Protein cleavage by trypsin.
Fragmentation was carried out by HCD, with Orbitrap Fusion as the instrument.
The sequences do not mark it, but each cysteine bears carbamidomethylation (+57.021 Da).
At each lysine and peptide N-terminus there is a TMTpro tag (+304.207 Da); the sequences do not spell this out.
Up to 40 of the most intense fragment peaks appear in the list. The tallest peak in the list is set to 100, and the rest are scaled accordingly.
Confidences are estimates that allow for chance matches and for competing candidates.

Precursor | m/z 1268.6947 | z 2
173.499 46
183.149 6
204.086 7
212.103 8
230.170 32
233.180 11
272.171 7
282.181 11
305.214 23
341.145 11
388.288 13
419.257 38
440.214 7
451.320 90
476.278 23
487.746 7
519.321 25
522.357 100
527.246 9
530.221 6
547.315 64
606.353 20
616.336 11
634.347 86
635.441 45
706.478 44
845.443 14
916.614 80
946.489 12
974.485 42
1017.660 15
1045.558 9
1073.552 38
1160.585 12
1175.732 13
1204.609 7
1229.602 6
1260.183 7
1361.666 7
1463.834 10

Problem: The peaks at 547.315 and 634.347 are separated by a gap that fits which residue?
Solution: With a residue mass of 87.032, serine (S) matches the gap of 87.032.

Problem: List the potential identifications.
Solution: NGASPNEVSSNGTTPLAIAK, 99%

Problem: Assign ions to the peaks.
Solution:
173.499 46 none
183.149 6 none
204.086 7 none
212.103 8 internal PN
230.170 32 none
233.180 11 none
272.171 7 none
282.181 11 internal PLA
305.214 23 intact tag
341.145 11 internal PNE
388.288 13 none
419.257 38 b(1)
440.214 7 internal PNEV
451.320 90 y(1)
476.278 23 b(2)
487.746 7 none
519.321 25 a(3)
522.357 100 y(2)
527.246 9 internal PNEVS
530.221 6 none
547.315 64 b(3)
606.353 20 a(4)
616.336 11 b(4)-18
634.347 86 b(4)
635.441 45 y(3)
706.478 44 y(4)
845.443 14 b(6)
916.614 80 y(6)
946.489 12 a(7)
974.485 42 b(7)
1017.660 15 y(7)
1045.558 9 a(8)
1073.552 38 b(8)
1160.585 12 b(9)
1175.732 13 y(9)
1204.609 7 none
1229.602 6 b(10)-18
1260.183 7 precursor-17^2
1361.666 7 b(11)
1463.834 10 y(12)

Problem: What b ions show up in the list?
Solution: b1, b2, b3, b4, b6, b7, b8, b9 and b11.